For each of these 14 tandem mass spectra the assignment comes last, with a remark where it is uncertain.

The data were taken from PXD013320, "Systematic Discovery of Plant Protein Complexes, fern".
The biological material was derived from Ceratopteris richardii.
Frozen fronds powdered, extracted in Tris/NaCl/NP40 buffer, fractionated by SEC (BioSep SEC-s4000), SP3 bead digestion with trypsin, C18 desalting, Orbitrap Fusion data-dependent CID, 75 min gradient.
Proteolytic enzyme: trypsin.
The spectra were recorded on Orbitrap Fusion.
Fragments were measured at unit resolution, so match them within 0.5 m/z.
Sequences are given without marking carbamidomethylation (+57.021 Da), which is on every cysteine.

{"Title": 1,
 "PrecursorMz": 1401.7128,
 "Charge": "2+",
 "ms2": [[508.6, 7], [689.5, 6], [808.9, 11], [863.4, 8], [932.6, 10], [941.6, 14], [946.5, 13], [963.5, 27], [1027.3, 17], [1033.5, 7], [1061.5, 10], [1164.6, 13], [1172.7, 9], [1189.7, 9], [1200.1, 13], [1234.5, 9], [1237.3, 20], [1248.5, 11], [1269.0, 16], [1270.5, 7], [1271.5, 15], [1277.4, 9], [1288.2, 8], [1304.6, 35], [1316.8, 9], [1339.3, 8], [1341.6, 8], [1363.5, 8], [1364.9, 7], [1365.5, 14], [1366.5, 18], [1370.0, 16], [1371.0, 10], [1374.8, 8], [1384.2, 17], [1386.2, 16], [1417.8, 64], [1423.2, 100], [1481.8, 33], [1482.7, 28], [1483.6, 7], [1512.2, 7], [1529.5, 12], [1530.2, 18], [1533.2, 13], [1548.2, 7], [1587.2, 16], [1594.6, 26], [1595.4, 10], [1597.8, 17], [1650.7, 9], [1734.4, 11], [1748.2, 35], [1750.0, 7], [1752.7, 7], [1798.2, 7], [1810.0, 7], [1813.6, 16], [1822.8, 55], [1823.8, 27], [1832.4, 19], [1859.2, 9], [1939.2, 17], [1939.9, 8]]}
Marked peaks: no assignments
Interpretation: none found

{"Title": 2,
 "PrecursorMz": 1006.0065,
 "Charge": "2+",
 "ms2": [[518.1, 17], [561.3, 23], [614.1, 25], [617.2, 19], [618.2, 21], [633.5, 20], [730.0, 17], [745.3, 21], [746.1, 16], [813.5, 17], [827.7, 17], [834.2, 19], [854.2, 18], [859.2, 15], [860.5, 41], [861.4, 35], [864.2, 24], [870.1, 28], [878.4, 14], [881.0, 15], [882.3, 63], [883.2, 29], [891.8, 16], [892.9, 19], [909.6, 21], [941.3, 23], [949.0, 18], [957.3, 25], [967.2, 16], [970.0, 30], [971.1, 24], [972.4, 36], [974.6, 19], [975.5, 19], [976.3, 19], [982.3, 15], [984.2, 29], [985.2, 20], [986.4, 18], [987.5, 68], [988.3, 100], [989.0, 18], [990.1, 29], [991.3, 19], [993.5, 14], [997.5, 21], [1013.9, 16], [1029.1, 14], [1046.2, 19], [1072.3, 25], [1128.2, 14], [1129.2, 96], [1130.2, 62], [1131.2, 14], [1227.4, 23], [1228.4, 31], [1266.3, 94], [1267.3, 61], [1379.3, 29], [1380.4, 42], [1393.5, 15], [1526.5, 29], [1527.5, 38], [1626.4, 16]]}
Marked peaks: 1072.3 (y9), 1129.2 (y10 +G), 1266.3 (y11 +H), 633.5 (y11(2+)), 1526.5 (y13 +FL), 949.0 (y17(2+)), 882.3 (b8), 984.2 (y8-NH3), 614.1 (b6-H2O), 864.2 (b8-H2O), 854.2 (a8), 982.3 (a10), 883.2 (b8 M+1), 985.2 (y8-NH3 M+1), 1130.2 (y10 M+1), 1267.3 (y11 M+1)
Interpretation: NGTIVFLHGAPTQSYSYR 0.75 / something unlisted 0.25

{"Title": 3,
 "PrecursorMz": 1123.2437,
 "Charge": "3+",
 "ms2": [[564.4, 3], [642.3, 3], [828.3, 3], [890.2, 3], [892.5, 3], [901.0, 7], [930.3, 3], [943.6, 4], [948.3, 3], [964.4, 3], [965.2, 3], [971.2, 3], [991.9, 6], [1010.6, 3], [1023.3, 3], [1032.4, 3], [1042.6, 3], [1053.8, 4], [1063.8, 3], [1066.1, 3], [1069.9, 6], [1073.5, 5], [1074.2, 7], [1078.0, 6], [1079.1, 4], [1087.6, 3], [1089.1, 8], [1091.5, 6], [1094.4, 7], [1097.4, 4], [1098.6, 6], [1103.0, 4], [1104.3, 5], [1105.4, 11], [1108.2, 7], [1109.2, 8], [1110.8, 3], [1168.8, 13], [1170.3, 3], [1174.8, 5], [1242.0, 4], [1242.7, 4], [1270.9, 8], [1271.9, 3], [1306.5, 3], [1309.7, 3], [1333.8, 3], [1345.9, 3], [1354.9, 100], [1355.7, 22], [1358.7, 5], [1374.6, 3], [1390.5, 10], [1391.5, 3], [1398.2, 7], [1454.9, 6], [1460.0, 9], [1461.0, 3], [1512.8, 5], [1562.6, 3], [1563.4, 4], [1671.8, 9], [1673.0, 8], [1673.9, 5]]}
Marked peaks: 1105.4 (y9), 1390.5 (b26(2+)), 1454.9 (b27(2+) +E), 1087.6 (y9-H2O)
Interpretation: LCATFGLTGLIVSHIYISNSDMGSKLEVWR 0.30 / something unlisted 0.70

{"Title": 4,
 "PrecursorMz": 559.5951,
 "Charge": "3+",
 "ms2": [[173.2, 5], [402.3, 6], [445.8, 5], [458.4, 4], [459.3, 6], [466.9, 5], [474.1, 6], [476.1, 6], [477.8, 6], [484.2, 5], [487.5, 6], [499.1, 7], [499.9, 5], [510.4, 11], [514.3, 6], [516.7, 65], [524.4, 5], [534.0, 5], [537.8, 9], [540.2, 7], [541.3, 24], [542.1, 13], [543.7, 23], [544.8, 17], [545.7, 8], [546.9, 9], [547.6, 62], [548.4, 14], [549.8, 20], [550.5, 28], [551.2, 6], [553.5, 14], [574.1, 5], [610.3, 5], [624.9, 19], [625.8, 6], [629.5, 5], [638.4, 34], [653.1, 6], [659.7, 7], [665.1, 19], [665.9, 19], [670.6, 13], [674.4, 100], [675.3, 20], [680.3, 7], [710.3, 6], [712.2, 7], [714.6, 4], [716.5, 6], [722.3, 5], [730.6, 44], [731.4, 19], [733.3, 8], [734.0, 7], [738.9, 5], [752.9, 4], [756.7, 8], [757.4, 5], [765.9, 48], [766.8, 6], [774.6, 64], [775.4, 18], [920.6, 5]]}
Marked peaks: no assignments
Interpretation: no confident match

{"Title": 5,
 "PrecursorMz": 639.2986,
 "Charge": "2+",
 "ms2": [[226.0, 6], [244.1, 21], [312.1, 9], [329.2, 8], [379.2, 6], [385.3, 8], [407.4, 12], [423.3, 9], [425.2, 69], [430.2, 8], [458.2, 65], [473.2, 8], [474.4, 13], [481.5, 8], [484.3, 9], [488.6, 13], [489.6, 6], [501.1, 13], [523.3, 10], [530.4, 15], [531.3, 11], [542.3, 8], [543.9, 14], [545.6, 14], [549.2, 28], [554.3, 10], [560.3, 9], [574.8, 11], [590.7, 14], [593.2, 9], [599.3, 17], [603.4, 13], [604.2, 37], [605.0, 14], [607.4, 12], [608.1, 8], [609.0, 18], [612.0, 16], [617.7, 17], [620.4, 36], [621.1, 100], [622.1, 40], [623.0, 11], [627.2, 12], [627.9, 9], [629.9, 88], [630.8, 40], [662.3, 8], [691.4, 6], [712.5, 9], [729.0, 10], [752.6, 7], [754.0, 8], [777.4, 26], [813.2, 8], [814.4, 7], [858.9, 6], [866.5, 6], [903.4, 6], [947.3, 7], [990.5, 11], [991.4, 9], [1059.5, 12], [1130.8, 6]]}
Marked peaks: no assignments
Interpretation: no reliable match

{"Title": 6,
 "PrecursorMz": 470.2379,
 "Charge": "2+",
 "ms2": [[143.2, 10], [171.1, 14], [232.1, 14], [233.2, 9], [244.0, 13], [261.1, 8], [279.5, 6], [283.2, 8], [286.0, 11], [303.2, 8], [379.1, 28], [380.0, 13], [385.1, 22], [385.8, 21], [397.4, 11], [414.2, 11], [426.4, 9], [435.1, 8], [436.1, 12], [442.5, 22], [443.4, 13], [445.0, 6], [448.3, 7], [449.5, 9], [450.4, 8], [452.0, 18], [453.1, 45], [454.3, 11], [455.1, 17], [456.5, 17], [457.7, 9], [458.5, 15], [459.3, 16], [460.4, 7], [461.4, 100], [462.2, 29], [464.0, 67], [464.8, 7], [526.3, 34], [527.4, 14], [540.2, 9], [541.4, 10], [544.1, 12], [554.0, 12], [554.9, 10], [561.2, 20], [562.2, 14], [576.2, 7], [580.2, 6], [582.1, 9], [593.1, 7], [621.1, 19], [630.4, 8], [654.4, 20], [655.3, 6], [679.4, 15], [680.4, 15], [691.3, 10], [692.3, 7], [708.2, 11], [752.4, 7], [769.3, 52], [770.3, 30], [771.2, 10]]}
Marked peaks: 232.1 (y2 +GR), 379.1 (y3 +F), 526.3 (y4 +M(+15.99)), 654.4 (y5 +K), 769.3 (y6 +D), 171.1 (b2 +GL), 286.0 (b3 +D), 414.2 (b4 +K), 561.2 (b5 +M(+15.99)), 752.4 (y6-NH3), 691.3 (b6-NH3), 461.4 (precursor-H2O(2+)), 527.4 (y4 M+1), 655.3 (y5 M+1), 770.3 (y6 M+1)
Interpretation: GLDKM(+15.99)FGR 0.50 / something unlisted 0.50

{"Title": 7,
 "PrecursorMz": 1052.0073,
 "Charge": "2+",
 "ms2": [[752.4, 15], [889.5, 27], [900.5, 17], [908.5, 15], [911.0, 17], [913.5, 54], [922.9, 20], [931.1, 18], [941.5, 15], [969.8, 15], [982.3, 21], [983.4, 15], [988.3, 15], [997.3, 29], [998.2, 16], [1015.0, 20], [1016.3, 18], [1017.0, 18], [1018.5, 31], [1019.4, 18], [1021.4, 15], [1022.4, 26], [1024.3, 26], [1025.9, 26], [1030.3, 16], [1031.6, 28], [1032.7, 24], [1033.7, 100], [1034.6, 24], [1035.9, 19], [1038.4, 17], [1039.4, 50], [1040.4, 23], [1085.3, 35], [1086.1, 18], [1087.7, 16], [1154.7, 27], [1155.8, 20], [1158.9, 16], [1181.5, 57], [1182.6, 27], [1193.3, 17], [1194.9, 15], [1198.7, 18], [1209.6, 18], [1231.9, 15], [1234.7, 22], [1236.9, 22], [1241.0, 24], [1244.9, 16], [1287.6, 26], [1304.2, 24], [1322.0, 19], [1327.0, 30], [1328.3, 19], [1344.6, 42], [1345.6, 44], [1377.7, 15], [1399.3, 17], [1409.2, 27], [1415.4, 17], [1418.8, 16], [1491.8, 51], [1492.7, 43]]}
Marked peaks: no assignments
Interpretation: no reliable match

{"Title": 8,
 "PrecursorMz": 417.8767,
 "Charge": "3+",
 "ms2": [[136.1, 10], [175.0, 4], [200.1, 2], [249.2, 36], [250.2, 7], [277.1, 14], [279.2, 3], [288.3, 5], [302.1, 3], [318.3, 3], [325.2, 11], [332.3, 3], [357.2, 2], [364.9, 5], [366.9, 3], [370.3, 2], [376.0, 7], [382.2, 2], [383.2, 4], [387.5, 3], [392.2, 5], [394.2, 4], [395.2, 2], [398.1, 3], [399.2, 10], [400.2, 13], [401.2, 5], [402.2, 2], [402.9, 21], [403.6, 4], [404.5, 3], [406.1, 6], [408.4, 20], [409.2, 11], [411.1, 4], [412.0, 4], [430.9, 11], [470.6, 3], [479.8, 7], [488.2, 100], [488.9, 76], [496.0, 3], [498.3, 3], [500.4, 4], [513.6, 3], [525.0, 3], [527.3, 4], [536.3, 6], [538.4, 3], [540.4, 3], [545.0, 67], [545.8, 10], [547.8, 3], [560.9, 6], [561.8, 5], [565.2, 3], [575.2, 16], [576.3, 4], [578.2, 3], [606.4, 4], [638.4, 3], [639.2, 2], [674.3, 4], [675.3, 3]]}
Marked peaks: 575.2 (y4), 674.3 (y5 +V), 430.9 (y6(2+) +W), 488.2 (y7(2+) +D), 545.0 (y8(2+) +L), 277.1 (b2 +YL), 392.2 (b3 +D), 578.2 (b4 +W), 249.2 (a2), 136.1 (immonium Y), 576.3 (y4 M+1)
Interpretation: YLDWVYQHK 0.95

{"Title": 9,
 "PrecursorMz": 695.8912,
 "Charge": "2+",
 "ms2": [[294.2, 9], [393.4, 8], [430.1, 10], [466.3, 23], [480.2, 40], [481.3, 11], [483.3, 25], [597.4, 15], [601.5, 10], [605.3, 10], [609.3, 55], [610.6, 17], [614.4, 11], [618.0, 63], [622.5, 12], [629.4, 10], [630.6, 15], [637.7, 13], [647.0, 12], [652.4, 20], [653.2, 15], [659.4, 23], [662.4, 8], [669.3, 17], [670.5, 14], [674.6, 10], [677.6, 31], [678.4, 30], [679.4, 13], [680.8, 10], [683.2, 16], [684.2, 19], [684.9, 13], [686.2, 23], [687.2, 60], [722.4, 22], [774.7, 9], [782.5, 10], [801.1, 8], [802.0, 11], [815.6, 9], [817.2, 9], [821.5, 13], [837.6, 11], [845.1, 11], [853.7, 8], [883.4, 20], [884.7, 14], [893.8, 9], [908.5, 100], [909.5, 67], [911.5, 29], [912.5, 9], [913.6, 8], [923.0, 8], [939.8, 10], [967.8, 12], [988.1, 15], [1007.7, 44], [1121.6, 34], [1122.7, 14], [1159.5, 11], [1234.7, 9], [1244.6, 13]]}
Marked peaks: 294.2 (y2 +FK), 393.4 (y3 +V), 480.2 (y4 +S), 609.3 (y5 +E), 722.4 (y6 +L), 908.5 (y7 +W), 1007.7 (y8 +V), 1121.6 (y9 +N), 1234.7 (y10 +I), 618.0 (y10(2+)), 483.3 (b5), 669.3 (b6 +W), 782.5 (b7 +L), 911.5 (b8 +E), 1244.6 (b11 +SVF), 466.3 (b5-NH3), 652.4 (b6-NH3), 687.2 (precursor-H2O(2+)), 481.3 (y4 M+1), 909.5 (y7 M+1), 912.5 (b8 M+1), 1122.7 (y9 M+1)
Interpretation: GVINVWLESVFK 0.99

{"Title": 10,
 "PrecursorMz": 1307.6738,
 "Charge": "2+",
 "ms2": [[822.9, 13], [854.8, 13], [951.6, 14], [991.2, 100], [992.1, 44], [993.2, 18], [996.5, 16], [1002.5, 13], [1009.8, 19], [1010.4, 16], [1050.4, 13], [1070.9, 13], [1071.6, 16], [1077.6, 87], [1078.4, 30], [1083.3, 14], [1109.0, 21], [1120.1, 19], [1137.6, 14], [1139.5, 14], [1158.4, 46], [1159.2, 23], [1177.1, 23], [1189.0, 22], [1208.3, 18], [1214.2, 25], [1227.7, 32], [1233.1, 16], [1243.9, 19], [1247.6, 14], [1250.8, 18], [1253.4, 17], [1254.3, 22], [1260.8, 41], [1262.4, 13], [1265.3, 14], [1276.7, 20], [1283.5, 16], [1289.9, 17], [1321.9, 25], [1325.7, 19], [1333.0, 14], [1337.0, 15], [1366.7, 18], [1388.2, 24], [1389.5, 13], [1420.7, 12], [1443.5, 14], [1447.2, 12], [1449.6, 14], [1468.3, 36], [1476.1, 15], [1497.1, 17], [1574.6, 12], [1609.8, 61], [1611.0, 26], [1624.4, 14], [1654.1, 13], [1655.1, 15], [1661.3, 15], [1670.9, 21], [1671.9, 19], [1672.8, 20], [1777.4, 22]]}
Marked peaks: no assignments
Interpretation: not identified

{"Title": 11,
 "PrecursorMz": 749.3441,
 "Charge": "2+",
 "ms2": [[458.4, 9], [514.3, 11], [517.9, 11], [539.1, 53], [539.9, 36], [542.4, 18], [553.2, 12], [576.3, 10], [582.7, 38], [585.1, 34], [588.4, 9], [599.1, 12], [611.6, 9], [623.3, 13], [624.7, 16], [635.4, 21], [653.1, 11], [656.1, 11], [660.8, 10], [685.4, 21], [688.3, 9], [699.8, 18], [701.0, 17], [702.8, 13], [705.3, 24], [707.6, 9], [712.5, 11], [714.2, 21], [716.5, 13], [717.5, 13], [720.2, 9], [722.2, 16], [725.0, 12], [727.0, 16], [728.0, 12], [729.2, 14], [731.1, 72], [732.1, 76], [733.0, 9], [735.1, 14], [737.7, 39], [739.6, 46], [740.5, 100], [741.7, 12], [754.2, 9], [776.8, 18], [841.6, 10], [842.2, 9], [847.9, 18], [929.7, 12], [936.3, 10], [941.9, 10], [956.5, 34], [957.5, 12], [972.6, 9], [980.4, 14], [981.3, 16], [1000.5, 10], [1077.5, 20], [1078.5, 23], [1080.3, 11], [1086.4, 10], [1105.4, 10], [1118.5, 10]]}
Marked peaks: 712.5 (y6), 980.4 (y9 +PGN), 1077.5 (y10 +P), 539.1 (y10(2+)), 582.7 (y11(2+) +S), 1080.3 (b10), 740.5 (precursor-H2O(2+))
Interpretation: FADSPPGNFM(+15.99)ATAR 0.35 / something unlisted 0.65

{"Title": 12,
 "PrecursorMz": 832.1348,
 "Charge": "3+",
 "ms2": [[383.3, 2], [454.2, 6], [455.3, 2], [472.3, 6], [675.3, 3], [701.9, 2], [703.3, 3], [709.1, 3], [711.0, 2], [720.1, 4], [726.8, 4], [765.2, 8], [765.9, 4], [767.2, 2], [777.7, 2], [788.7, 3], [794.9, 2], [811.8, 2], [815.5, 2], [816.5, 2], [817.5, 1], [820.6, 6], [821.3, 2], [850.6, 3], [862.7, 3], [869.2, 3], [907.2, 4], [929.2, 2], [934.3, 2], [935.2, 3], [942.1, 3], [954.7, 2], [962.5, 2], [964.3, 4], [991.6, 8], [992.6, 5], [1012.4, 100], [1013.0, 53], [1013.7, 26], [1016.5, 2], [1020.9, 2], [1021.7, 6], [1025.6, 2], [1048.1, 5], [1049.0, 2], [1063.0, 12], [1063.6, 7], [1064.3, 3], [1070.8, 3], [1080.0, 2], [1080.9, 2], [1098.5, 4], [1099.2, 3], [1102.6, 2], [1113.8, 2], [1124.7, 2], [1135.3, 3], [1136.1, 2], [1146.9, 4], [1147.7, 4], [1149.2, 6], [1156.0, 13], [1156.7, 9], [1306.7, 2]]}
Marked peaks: 701.9 (y12(2+)), 850.6 (y15(2+) +VPT), 907.2 (y16(2+) +I), 1012.4 (y18(2+) +PI), 1063.0 (y19(2+) +T), 1156.0 (y21(2+) +DA), 472.3 (b5), 991.6 (b10), 454.2 (b5-H2O), 455.3 (b5-H2O M+1), 992.6 (b10 M+1)
Interpretation: LADATPIIVPTALSDNFLLRPEK 0.90

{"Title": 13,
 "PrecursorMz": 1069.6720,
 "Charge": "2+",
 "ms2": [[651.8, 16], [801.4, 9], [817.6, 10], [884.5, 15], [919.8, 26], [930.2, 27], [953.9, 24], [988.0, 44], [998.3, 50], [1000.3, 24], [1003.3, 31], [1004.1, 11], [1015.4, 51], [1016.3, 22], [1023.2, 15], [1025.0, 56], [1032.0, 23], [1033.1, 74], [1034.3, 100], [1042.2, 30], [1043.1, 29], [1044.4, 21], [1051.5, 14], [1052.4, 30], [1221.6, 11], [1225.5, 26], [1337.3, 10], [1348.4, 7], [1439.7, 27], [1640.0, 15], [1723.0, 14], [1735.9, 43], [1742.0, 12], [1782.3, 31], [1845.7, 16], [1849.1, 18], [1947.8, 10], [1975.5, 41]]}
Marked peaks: no assignments
Interpretation: no reliable match

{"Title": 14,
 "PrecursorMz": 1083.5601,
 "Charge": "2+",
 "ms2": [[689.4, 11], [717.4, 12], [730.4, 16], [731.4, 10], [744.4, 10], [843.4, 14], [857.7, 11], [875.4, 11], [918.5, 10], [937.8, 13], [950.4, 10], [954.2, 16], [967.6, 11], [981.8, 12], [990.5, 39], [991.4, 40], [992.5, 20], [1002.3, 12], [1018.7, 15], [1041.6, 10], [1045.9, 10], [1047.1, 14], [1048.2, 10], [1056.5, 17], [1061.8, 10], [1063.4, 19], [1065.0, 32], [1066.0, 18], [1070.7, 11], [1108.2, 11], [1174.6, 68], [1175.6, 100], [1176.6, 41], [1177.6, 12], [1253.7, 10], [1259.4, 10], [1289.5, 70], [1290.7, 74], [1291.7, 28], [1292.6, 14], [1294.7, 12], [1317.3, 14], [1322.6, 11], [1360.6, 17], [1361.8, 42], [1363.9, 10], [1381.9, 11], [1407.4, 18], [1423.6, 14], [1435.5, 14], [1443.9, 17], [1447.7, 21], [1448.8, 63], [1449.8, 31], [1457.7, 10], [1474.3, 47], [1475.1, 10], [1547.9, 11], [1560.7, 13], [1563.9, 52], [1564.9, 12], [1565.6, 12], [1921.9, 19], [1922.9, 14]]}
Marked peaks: no assignments
Interpretation: unknown